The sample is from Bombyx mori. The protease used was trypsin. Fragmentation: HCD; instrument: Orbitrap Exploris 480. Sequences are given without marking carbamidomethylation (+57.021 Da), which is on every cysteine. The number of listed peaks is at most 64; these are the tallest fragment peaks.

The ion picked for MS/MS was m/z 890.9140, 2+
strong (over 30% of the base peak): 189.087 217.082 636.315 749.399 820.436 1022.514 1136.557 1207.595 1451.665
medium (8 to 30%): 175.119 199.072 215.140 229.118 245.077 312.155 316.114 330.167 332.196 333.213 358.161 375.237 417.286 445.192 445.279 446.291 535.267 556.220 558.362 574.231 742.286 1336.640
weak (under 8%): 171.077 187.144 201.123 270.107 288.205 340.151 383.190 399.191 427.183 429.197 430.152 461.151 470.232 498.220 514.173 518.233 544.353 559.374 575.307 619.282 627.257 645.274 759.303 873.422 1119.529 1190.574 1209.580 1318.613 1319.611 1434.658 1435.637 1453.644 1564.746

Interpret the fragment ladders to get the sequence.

At charge 2+, a precursor m/z of 890.9140 gives a neutral mass of 1779.813 Da.

y series from the C-terminal end, starting value H2O + H+ (19.018):
y1 175.119: +156.101 = R
y2 288.205: +113.086 = L/I
y3 375.237: +87.032 = S
y4 535.267: +160.030 = C(+57.02)
y5 636.315: +101.048 = T
y6 749.399: +113.084 = L/I
y7 820.436: +71.037 = A
y9 1022.514: +202.078 = a gap that fits A + M, or D + S, or T + T (order open)
y10 1136.557: +114.043 = N
y11 1207.595: +71.038 = A
y12 1336.640: +129.045 = E
y13 1451.665: +115.025 = D
y14 1564.746: +113.081 = L/I
The gap from the last y ion to the whole peptide (MH+) is 216.07, which corresponds to a gap that fits D + T, or E + S (order open)

The b series is read from the N-terminus and starts from a proton (1.007):
b2 217.082: +216.075 = a gap that fits D + T, or E + S (order open)
b3 330.167: +113.085 = L/I
b4 445.192: +115.025 = D
b5 574.231: +129.039 = E
b6 645.274: +71.043 = A

Partial sequence: <216.075>LDEAN<202.078>ALTCSLR. L is written for L/I.

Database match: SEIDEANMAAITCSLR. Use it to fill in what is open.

SE weighs 216.075, for the gap of 216.075.
MA weighs 202.078, for the gap of 202.078.
Peptide mass: 1779.813 Da (calculated).

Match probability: 99%
Assignments: 175.12 y1 | 187.14 int IT-CO | 189.09 a2 | 199.07 b2-H2O | 201.12 int SL | 215.14 int IT | 217.08 b2 | 229.12 int ID | 245.08 int DE | 288.21 y2 | 312.16 b3-H2O | 316.11 int DEA | 330.17 b3 | 340.15 int EID-H2O | 358.16 int EID | 375.24 y3 | 427.18 b4-H2O | 429.20 int IDEA | 445.19 b4 | 535.27 y4 | 574.23 b5 | 619.28 y5-NH3 | 627.26 b6-H2O | 636.32 y5 | 645.27 b6 | 742.29 b7-NH3 | 749.40 y6 | 820.44 y7 | 1022.51 y9 | 1119.53 y10-NH3 | 1136.56 y10 | 1190.57 y11-NH3 | 1207.60 y11 | 1319.61 y12-NH3 | 1336.64 y12 | 1451.67 y13 | 1564.75 y14